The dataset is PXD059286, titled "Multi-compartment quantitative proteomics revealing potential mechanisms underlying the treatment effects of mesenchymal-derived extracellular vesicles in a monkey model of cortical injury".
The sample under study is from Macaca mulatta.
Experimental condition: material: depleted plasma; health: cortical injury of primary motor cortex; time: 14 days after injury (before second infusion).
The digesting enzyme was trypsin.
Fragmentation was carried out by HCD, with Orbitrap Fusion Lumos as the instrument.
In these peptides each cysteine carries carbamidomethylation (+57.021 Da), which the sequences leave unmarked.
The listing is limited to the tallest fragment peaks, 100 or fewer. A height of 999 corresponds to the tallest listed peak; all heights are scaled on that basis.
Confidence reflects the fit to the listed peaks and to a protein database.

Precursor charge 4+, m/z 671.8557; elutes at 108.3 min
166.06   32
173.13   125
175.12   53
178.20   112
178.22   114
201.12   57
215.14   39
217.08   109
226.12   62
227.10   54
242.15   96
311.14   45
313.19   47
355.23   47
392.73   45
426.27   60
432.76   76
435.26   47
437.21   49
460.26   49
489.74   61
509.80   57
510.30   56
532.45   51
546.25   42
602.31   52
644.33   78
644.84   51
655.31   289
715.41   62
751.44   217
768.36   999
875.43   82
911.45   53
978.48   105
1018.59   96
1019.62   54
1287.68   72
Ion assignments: 175.12 = y1, 655.31 = y12++, 437.21 = y12+++, 768.36 = y14++, 875.43 = y16++, 242.15 = b2, 355.23 = b3, 426.27 = b4, 751.44 = b7, 1018.59 = b10-H2O, 215.14 = int TL, 227.10 = int PE, 313.19 = int QLA
Proposed peptide: IQLAPDILATLPEPASPGHQSCGRR - very likely
Modified residues: only the fixed ones
Error: +2.7 ppm
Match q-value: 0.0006
Observed mass: 2683.394 Da